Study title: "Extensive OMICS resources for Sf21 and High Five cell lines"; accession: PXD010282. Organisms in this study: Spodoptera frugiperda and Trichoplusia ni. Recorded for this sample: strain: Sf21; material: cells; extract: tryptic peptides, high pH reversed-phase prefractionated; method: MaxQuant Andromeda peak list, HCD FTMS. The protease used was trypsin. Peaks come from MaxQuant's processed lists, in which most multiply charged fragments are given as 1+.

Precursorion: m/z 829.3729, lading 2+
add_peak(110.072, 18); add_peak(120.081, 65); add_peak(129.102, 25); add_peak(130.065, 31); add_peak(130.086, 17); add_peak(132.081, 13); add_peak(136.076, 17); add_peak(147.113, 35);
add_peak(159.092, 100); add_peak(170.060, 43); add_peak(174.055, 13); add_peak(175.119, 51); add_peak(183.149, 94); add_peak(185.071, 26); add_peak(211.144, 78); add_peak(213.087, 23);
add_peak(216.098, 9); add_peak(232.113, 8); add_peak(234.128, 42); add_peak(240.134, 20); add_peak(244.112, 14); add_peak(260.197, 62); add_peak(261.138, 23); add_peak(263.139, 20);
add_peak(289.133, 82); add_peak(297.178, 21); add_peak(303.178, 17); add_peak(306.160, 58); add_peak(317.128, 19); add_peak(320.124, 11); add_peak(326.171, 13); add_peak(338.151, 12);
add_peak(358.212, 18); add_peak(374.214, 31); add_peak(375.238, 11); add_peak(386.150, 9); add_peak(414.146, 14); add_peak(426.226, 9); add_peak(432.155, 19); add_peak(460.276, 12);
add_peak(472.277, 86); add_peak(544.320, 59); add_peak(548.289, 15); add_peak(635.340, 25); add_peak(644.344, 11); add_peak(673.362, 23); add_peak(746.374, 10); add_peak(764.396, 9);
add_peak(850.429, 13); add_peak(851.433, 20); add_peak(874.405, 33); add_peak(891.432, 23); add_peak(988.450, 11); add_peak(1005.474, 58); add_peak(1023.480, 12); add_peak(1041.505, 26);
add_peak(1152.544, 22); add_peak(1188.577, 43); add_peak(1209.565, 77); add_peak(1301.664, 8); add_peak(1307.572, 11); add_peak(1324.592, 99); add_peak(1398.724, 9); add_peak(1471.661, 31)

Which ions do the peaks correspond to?
immonium F (120.08); immonium W (159.09); y1 (175.12); y2 (303.18); a2 (306.16); internal FDG (320.12); y3 (374.21); y5 (544.32); y6 (673.36); y7-NH3 (874.41); y7 (891.43); y8-NH3 (988.45); y8 (1005.47); y9 (1152.54); y10 (1209.57); y11-NH3 (1307.57); y11 (1324.59); y12 (1471.66)

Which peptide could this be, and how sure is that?
#1 WFDGFNW[+31.9898]EGLAQR	0.90

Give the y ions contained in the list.
y1, y2, y3, y5, y6, y7, y8, y9, y10, y11 and y12.